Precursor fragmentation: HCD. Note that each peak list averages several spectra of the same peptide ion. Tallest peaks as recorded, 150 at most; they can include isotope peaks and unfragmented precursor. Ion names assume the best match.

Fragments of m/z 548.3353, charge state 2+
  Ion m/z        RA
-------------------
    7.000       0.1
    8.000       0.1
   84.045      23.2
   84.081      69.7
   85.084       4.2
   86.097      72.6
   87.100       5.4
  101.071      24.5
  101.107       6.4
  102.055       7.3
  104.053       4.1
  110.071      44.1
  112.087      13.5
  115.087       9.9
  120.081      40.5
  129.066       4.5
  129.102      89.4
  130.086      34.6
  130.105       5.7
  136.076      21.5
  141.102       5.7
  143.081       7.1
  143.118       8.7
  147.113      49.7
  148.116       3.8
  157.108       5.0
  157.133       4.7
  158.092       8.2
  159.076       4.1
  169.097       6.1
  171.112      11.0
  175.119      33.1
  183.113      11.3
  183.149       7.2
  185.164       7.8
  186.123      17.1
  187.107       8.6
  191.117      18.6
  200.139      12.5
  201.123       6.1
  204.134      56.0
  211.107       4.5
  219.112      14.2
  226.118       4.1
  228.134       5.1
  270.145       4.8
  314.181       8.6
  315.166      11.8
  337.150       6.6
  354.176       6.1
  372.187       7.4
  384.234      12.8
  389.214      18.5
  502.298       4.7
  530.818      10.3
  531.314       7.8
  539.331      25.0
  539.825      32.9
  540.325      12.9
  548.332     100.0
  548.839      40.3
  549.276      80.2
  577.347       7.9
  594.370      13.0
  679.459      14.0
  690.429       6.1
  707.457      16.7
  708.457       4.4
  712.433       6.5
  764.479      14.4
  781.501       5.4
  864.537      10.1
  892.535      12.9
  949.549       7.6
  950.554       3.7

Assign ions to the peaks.
84.045	imm Q-NH3
84.081	imm K-NH3
85.084	imm K-NH3 isotope
86.097	imm L/I
87.100	imm L/I isotope
101.071	a1
101.107	imm K
112.087	imm R-NH3
129.102	y1-H2O
130.086	y1-NH3
130.105	y1-H2O isotope
143.118	internal IG-CO
147.113	y1
148.116	y1 isotope
171.112	internal IG
186.123	y2-H2O
187.107	y2-NH3
200.139	a2
204.134	y2
211.107	b2-NH3
228.134	b2
314.181	y3-H2O
315.166	y3-NH3
372.187	y4-NH3
384.234	b3
389.214	y4
502.298	y5
539.331	precursor-H2O++
539.825	precursor-NH3++
540.325	precursor-NH3++ isotope
548.332	precursor++
548.839	precursor++ isotope
577.347	b5-NH3
594.370	b5
679.459	a6
690.429	b6-NH3
707.457	b6
708.457	b6 isotope
712.433	y7
764.479	b7
864.537	a8
892.535	b8
949.549	b9
950.554	b9 isotope

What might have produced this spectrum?
QVRPLIGQGK
Match confidence: 99%

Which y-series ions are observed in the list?
y1, y2, y4, y5 and y7.

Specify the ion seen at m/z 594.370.
m/z 594.370 is b5: the first 5 residues (QVRPL), charge 1+.

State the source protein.
Glutaminase 2 (glsA2, P0A6W0), residues 16 to 25.

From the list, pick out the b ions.
b2, b3, b5, b6, b7, b8 and b9.